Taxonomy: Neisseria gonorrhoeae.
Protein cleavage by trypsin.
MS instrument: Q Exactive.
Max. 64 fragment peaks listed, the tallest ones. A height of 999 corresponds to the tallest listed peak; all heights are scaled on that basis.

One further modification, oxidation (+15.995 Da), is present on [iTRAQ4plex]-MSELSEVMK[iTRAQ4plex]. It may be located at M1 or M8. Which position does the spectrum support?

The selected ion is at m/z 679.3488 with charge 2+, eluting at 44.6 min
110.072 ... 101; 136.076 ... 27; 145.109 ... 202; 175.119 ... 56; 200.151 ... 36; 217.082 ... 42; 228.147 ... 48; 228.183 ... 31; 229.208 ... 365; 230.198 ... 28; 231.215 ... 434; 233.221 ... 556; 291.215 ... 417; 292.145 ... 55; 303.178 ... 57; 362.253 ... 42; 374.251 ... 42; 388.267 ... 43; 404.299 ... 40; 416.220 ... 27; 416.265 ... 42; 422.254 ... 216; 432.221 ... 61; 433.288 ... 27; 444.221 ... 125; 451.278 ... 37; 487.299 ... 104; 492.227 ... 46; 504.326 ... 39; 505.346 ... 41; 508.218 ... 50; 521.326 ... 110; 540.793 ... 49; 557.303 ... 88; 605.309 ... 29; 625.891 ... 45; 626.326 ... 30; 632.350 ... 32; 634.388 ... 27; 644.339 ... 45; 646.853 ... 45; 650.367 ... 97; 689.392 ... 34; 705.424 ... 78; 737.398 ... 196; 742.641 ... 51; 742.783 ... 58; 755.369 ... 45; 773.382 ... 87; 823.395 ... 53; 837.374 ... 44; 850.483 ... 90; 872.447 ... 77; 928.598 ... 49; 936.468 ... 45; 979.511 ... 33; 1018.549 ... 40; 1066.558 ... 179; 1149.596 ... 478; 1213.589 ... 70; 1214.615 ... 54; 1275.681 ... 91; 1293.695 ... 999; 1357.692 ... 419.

M1 carries the modification: [iTRAQ4plex]-M[Oxidation]SELSEVMK[iTRAQ4plex]. Compatible with y2 at 422.254, y5 at 737.398 and y8 at 1066.558: M1. Not compatible: M8.

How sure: very high
Ion assignments: y1 = 291.22, y2 = 422.25, y3 = 521.33, y4 = 650.37, y5 = 737.40, y6 = 850.48, y7 = 979.51, y8 = 1066.56, b1 = 292.15, b3 = 508.22, b6 = 837.37, y4-H2O = 632.35, b3-CH4SO = 444.22, b4-CH4SO = 557.30, b5-CH4SO = 644.34, b6-CH4SO = 773.38, b7-CH4SO = 872.45, parent = 1357.69, intact tag = 145.11